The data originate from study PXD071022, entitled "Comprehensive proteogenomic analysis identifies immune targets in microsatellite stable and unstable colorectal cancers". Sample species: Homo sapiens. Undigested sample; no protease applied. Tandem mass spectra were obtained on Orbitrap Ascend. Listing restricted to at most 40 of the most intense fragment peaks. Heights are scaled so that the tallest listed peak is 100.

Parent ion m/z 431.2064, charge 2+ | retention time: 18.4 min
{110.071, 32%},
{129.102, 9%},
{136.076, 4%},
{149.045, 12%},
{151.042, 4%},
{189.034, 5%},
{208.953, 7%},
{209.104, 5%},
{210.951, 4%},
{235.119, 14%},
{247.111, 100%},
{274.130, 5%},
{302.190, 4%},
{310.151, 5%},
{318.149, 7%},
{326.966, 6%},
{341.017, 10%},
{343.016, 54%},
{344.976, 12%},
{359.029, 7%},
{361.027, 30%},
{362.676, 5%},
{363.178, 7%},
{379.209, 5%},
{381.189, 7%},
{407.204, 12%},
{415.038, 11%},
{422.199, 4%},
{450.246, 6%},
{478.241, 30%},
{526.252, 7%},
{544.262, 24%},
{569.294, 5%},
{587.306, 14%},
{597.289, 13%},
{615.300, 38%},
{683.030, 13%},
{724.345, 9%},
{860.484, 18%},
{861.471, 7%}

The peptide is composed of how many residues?
Residue count: 8.

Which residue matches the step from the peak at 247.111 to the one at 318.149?
With a residue mass of 71.037, alanine (A) matches the gap of 71.038.

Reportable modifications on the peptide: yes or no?
None.

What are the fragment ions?
immonium H (110.07), int. AH (209.10), b2 (235.12), y2 (247.11), int. TAH (310.15), y3 (318.15), y7²⁺ (362.68), a4 (379.21), int. TAHA (381.19), b4 (407.20), precursor-H2O²⁺ (422.20), int. PTAHA (478.24), b5 (544.26), a6 (587.31), b6-H2O (597.29), b6 (615.30), y7 (724.35)

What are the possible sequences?
HPTAHAPM
Probability correct: 99%